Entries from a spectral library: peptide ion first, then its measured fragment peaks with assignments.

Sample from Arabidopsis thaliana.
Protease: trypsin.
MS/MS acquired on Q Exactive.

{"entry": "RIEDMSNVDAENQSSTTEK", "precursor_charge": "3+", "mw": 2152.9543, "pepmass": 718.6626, "mz_values": [129.103, 130.088, 136.076, 147.114, 175.120, 187.072, 202.083, 215.105, 226.083, 230.079, 232.142, 240.100, 245.078, 258.109, 258.146, 359.120, 377.206, 456.210, 473.230, 474.220, 478.254, 487.185, 489.329, 514.266, 522.230, 565.285, 604.313, 605.308, 620.119, 645.306, 652.321, 714.324, 715.339, 720.334, 732.339, 733.349, 734.358, 763.352, 818.389, 846.383, 848.379, 849.384, 877.384, 894.419, 895.405, 917.456, 945.442, 947.443, 948.455, 949.446, 1006.439, 1023.464, 1043.460, 1058.503, 1059.484, 1060.483, 1075.497, 1076.516, 1094.497, 1131.503, 1205.568, 1209.525, 1260.551, 2120.515], "intensity_values": [25, 6, 6, 21, 6, 8, 10, 6, 7, 43, 48, 10, 6, 7, 8, 39, 8, 9, 10, 7, 8, 10, 7, 38, 6, 20, 38, 31, 8, 38, 45, 18, 6, 7, 22, 24, 32, 8, 7, 98, 80, 100, 7, 37, 7, 18, 16, 30, 54, 17, 6, 14, 6, 7, 9, 45, 6, 36, 20, 8, 7, 22, 7, 6], "assignment": ["y1-H2O", "y1-NH3", "", "y1", "", "int(DA)", "int(SN)", "int(VD)", "", "", "", "", "int(ED)", "", "y2-H2O", "", "y3", "", "b8²⁺", "", "y4", "", "", "b4", "b9-NH3²⁺", "y5", "", "", "", "b5", "y6", "b6-H2O", "", "", "b6", "", "", "y7-NH3", "a7", "b7", "", "", "y8-NH3", "y8", "", "a8", "b8", "", "", "", "y9-NH3", "y9", "b9-NH3", "", "", "b9", "", "", "y10", "b10", "", "y11", "b11", ""]}
Confidence: 0.99

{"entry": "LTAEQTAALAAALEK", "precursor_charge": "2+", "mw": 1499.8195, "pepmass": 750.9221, "mz_values": [120.082, 129.103, 130.087, 136.077, 142.123, 145.098, 147.113, 152.108, 155.082, 169.135, 173.093, 187.145, 197.130, 200.140, 201.088, 212.104, 215.140, 230.115, 240.099, 256.167, 258.110, 258.146, 268.167, 276.158, 286.177, 302.136, 327.205, 329.149, 341.146, 355.163, 387.225, 389.241, 397.210, 398.245, 412.184, 415.220, 428.290, 430.195, 460.279, 469.280, 481.278, 483.222, 499.288, 511.332, 531.317, 534.808, 539.289, 543.279, 552.317, 570.328, 602.355, 610.322, 627.345, 715.442, 786.478, 827.435, 857.515, 958.562, 1068.620, 1069.598, 1086.621, 1197.652, 1215.667, 1286.703], "intensity_values": [21, 20, 11, 9, 20, 12, 21, 12, 9, 7, 39, 50, 91, 10, 40, 10, 44, 10, 14, 10, 22, 16, 75, 20, 10, 19, 15, 18, 9, 12, 12, 27, 10, 14, 16, 24, 8, 16, 36, 15, 7, 12, 8, 8, 45, 16, 8, 8, 10, 15, 66, 8, 8, 53, 75, 7, 85, 100, 11, 30, 42, 8, 23, 28], "assignment": ["", "y1-H2O", "y1-NH3", "", "", "int(TA-CO)", "y1", "", "int(TA-H2O)", "", "int(TA)", "a2", "b2-H2O", "", "int(AE)", "int(QT-H2O)", "b2", "int(QT)", "int(EQ-H2O)", "int(AAL)", "int(EQ)", "y2-H2O", "b3-H2O", "y2", "b3", "int(TAE)", "int(AALA)", "int(AEQ)", "", "", "a4", "y3", "b4-H2O", "", "", "b4", "", "int(TAEQ)", "y4", "", "", "", "", "", "y5", "y11-H2O²⁺", "", "b5", "", "", "y6", "", "", "y7", "y8", "", "y9", "y10", "y11-H2O", "y11-NH3", "y11", "y12-H2O", "y12", "y13"]}
Confidence: 0.99

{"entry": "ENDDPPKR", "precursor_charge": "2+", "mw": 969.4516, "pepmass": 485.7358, "mz_values": [128.072, 129.103, 130.051, 130.087, 136.077, 138.056, 147.078, 147.114, 173.076, 175.120, 181.062, 199.073, 199.182, 209.057, 209.106, 221.093, 226.084, 226.120, 227.177, 241.081, 243.111, 244.095, 244.132, 244.167, 249.165, 257.125, 258.111, 258.147, 261.157, 262.620, 267.963, 306.136, 323.211, 324.084, 331.642, 340.648, 341.110, 349.161, 349.652, 375.094, 387.170, 393.104, 400.268, 404.678, 410.134, 412.228, 413.681, 421.214, 422.210, 439.110, 480.296, 496.196, 497.322, 504.282, 509.287, 583.235, 632.338, 652.259, 727.371, 729.360, 746.385, 762.407, 809.400, 859.469], "intensity_values": [5, 28, 5, 11, 24, 2, 8, 16, 7, 22, 2, 5, 28, 5, 7, 2, 20, 6, 4, 3, 5, 4, 4, 10, 51, 5, 5, 4, 2, 9, 4, 6, 4, 5, 5, 10, 12, 2, 6, 2, 3, 4, 20, 6, 5, 3, 5, 14, 5, 3, 5, 7, 100, 4, 7, 7, 2, 5, 2, 9, 25, 4, 10, 6], "assignment": ["", "", "", "", "", "", "", "", "", "y1", "", "", "", "", "", "", "b2-H2O", "", "", "", "", "b2", "", "", "y4²⁺", "", "", "", "", "", "", "", "int(PPK)", "", "", "", "b3-H2O", "", "", "", "", "", "y3", "", "", "", "", "y7²⁺", "", "", "y4-NH3", "", "y4", "", "", "", "", "", "y6", "", "", "", "", ""]}
Confidence: 0.99

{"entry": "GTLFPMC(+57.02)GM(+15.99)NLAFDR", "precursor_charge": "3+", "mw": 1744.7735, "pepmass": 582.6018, "mz_values": [120.082, 129.103, 133.044, 136.077, 141.066, 147.114, 153.103, 158.094, 159.078, 171.150, 175.120, 187.072, 187.145, 197.130, 199.145, 200.142, 201.107, 202.084, 215.140, 217.135, 228.136, 229.101, 230.115, 233.131, 233.165, 234.146, 235.109, 243.112, 254.151, 261.127, 272.162, 273.121, 290.146, 318.147, 356.197, 389.134, 391.238, 437.217, 487.264, 489.295, 508.255, 529.194, 544.286, 621.342, 632.284, 634.818, 664.286, 664.786, 684.352, 691.358, 697.875, 707.239, 730.380, 735.383, 806.383, 807.397, 818.418, 875.443, 939.435, 1035.475, 1099.473, 1100.494, 1166.518, 1230.508], "intensity_values": [85, 25, 7, 35, 14, 11, 44, 8, 12, 15, 64, 7, 9, 7, 8, 7, 36, 14, 7, 8, 8, 22, 10, 11, 16, 7, 7, 8, 100, 7, 23, 7, 13, 8, 9, 13, 10, 38, 9, 7, 96, 7, 26, 17, 13, 10, 15, 16, 8, 16, 10, 13, 10, 27, 16, 8, 7, 27, 17, 51, 21, 10, 20, 7], "assignment": ["F immonium", "", "C(cam) immonium", "", "b2-H2O", "", "", "y1-NH3", "b2", "", "y1", "", "int(TL-CO)", "int(TL-H2O)", "", "int(NL-CO)", "int(PM-CO)", "", "int(TL)", "", "int(NL)", "int(PM)", "", "", "", "", "", "", "b3-H2O", "", "b3", "y2-NH3", "y2", "", "", "int(PMC(+57.02))", "", "y3", "", "", "y4", "", "", "y5", "y11-CH4SO²⁺", "", "y11²⁺", "y11²⁺ iso1", "", "", "", "int(PMC(+57.02)GM(+15.99)N)", "", "y6", "", "", "y7-CH4SO", "y8-CH4SO", "y8", "y9-CH4SO", "y9", "", "y10-CH4SO", "y10"]}
Confidence: 0.99